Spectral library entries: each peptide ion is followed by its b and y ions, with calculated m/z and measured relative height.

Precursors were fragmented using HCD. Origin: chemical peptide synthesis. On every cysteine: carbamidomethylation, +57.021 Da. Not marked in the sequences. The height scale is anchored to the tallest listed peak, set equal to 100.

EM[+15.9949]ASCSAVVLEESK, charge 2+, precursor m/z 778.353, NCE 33
147.113 37 y_1
234.145 53 y_2
277.085 50 b_2
348.122 18 b_3
363.187 36 y_3
435.154 11 b_4
492.230 53 y_4
605.314 95 y_5
682.217 5 b_6
704.383 96 y_6
803.451 55 y_7
874.488 43 y_8
961.520 100 y_9
1121.551 50 y_10
1208.583 36 y_11
1279.620 59 y_12

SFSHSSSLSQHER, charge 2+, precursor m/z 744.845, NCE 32
175.119 18 y_1
235.108 9 b_2
304.162 10 y_2
459.199 11 b_4
546.231 11 b_5
584.279 33 y_10 2+
627.795 38 y_11 2+
656.311 21 y_5
769.395 11 y_6
856.427 26 y_7
943.459 68 y_8
1030.491 100 y_9
1167.550 14 y_10
1254.582 13 y_11

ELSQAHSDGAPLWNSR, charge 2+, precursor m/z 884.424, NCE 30
175.119 6 y_1
243.134 11 b_2
262.151 9 y_2
330.166 4 b_3
376.194 15 y_3
458.225 6 b_4
529.262 13 b_5
562.273 19 y_4
620.297 52 y_11 2+
655.815 17 y_12 2+
666.321 19 b_6
675.357 4 y_5
719.845 6 y_13 2+
753.353 7 b_7
763.361 35 y_14 2+
772.410 80 y_6
819.903 9 y_15 2+
843.447 13 y_7
868.380 11 b_8
900.469 76 y_8
925.401 7 b_9
996.438 24 b_10
1015.496 41 y_9
1102.528 100 y_10
1206.575 6 b_12
1239.587 57 y_11
1310.624 22 y_12
1525.714 4 y_14

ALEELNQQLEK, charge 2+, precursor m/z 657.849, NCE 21
147.113 36 y_1
185.128 92 b_2
276.155 39 y_2
314.171 41 b_3
380.203 2 y_6 2+
389.239 27 y_3
436.745 4 y_7 2+
443.214 49 b_4
501.267 3 y_8 2+
517.298 32 y_4
556.298 38 b_5
565.788 83 y_9 2+
622.330 20 y_10 2+
645.357 32 y_5
670.341 11 b_6
759.400 100 y_6
798.399 11 b_7
872.484 54 y_7
926.458 10 b_8
1001.526 64 y_8
1039.542 12 b_9
1130.569 64 y_9
1168.584 14 b_10

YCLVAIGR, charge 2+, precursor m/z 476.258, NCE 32
175.119 5 y_1
232.140 7 y_2
324.101 35 b_2
345.224 7 y_3
394.726 1 y_7 2+
416.262 41 y_4
437.185 7 b_3
515.330 60 y_5
628.414 100 y_6
788.445 27 y_7

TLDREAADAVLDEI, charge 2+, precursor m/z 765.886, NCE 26
132.102 5 y_1
215.139 3 b_2
261.145 14 y_2
330.166 3 b_3
376.171 17 y_3
436.709 6 b_8 2+
472.228 33 b_9 2+
489.255 19 y_4
521.762 38 b_10 2+
578.304 12 b_11 2+
588.324 6 y_5
615.310 5 b_5
635.817 28 b_12 2+
659.361 2 y_6
686.347 10 b_6
700.339 9 b_13 2+
757.384 13 b_7
872.411 17 b_8
943.448 52 b_9
1042.516 100 b_10
1155.600 47 b_11
1270.627 26 b_12
1399.670 6 b_13

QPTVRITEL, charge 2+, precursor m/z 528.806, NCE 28
132.102 100 y_1
261.145 12 y_2
362.192 10 y_3
463.259 57 b_8 2+
464.777 12 y_8 2+
631.377 48 y_5
730.446 18 y_6
831.493 70 y_7
928.546 8 y_8

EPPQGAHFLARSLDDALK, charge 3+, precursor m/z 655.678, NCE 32
147.113 51 y_1
227.103 9 b_2
260.197 15 y_2
331.234 24 y_3
446.261 20 y_4
459.256 1 y_8 2+
494.775 4 y_9 2+
551.317 4 y_10 2+
561.288 3 y_5
624.851 10 y_11 2+
646.331 1 b_12 2+
674.372 2 y_6
693.380 25 y_12 2+
702.873 2 b_13 2+
728.899 11 y_13 2+
757.410 62 y_14 2+
760.386 2 b_14 2+
761.404 5 y_7
821.439 17 y_15 2+
869.965 100 y_16 2+
909.960 3 b_17 2+
917.505 3 y_8
918.492 5 y_17 2+
988.542 3 y_9
1101.626 5 y_10
1248.695 4 y_11
1385.754 3 y_12
1513.812 2 y_14

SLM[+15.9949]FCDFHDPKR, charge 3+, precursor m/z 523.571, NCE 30
175.119 20 y_1
200.637 9 y_3 2+
201.123 28 b_2
303.214 2 y_2
326.680 7 y_5 2+
348.159 7 b_3
400.214 16 y_6 2+
400.267 80 y_3
457.728 6 y_7 2+
515.294 21 y_4
537.743 34 y_8 2+
611.277 76 y_9 2+
652.353 17 y_5
684.795 100 y_10 2+
741.337 2 y_11 2+
799.421 11 y_6
914.448 13 y_7
1074.479 9 y_8
1221.547 2 y_9

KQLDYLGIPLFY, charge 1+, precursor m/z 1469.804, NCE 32
257.161 6 b_2
329.150 12 y_2
370.245 26 b_3
485.272 35 b_4
539.286 21 y_4
648.335 21 b_5
761.419 39 b_6
818.441 82 b_7
931.525 100 b_8
1028.578 8 b_9

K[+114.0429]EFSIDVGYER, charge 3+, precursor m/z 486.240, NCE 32
175.119 12 y_1
234.116 1 y_3 2+
304.162 7 y_2
312.161 2 y_5 2+
372.188 9 b_2
467.225 15 y_3
519.256 10 b_3
524.246 100 y_4
606.288 26 b_4
623.315 28 y_5
719.372 9 b_5
738.342 30 y_6
834.399 25 b_6
851.426 1 y_7
938.458 1 y_8

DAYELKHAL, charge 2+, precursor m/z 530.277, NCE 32
132.102 39 y_1
187.071 42 b_2
203.139 32 y_2
340.198 100 y_3
350.135 16 b_3
429.211 19 b_7 2+
437.245 94 y_7 2+
464.730 14 b_8 2+
468.293 37 y_4
472.764 27 y_8 2+
479.177 22 b_4
581.377 62 y_5
710.420 70 y_6
873.483 51 y_7

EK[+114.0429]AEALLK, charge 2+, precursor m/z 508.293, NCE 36
147.113 83 y_1
260.197 66 y_2
372.188 8 b_2
373.281 19 y_3
443.225 6 b_3
443.771 3 y_7 2+
444.318 38 y_4
573.361 30 y_5
643.305 4 b_5
644.398 100 y_6
756.389 4 b_6
886.536 3 y_7

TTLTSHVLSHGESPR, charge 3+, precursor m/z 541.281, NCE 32
203.103 33 b_2
341.667 12 y_6 2+
359.204 5 y_3
385.183 5 y_7 2+
441.725 9 y_8 2+
488.246 6 y_4
491.259 11 y_9 2+
545.268 33 y_5
559.789 33 y_10 2+
603.305 34 y_11 2+
653.829 100 y_12 2+
682.327 14 y_6
710.371 86 y_13 2+
760.894 21 y_14 2+
769.359 25 y_7
882.443 41 y_8
981.511 15 y_9